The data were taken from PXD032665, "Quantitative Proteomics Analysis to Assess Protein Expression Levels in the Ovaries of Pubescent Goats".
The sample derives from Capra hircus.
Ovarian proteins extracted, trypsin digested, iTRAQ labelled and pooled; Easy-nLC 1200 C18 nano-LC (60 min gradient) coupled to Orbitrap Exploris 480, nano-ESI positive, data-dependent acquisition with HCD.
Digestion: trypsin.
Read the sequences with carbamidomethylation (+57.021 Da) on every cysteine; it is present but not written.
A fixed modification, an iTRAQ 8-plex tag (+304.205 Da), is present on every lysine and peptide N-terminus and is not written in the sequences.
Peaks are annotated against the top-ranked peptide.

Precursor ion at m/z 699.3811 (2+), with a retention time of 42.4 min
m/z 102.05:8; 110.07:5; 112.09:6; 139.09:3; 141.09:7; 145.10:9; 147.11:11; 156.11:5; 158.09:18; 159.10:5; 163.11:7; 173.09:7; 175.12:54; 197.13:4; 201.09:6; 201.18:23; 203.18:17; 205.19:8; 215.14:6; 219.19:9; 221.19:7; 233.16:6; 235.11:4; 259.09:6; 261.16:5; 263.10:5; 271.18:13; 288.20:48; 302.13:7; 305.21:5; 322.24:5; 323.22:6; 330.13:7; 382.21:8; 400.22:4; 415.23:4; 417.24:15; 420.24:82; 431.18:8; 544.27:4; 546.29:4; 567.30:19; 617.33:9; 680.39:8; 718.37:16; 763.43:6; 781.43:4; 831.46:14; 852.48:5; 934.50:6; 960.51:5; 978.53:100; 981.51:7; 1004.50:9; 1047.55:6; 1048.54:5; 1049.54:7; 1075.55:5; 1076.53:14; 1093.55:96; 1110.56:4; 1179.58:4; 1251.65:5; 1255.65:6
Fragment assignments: y1 (175.12) | y2 (288.20) | y3 (417.24) | y4 (546.29) | y5 (617.33) | y6 (718.37) | y7 (831.46) | y8 (978.53) | b1 (420.24) | b2 (567.30) | b3 (680.39) | b4 (781.43) | b5 (852.48) | b6 (981.51) | b7 (1110.56) | y1-NH3 (158.09) | y2-NH3 (271.18) | y3-NH3 (400.22) | y8-H2O (960.51) | b4-H2O (763.43) | internal TA (173.09) | internal IT-H2O (197.13) | internal AE (201.09) | internal IT (215.14) | internal FI-CO (233.16) | internal EE (259.09) | internal FI (261.16) | internal TAE (302.13) | internal AEE (330.13) | internal TAEE (431.18) | imm E (102.05) | imm R-NH3 (112.09)
Best hit: N(+0.98)FITAEELR
Reliability: 99%
Mods: deamidation on N1 | Calculated mass: 1396.7505 Da | Precursor error: -2.0 ppm | Cleavages seen: 8 of 8 | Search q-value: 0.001 | Measured neutral mass: 1396.748 Da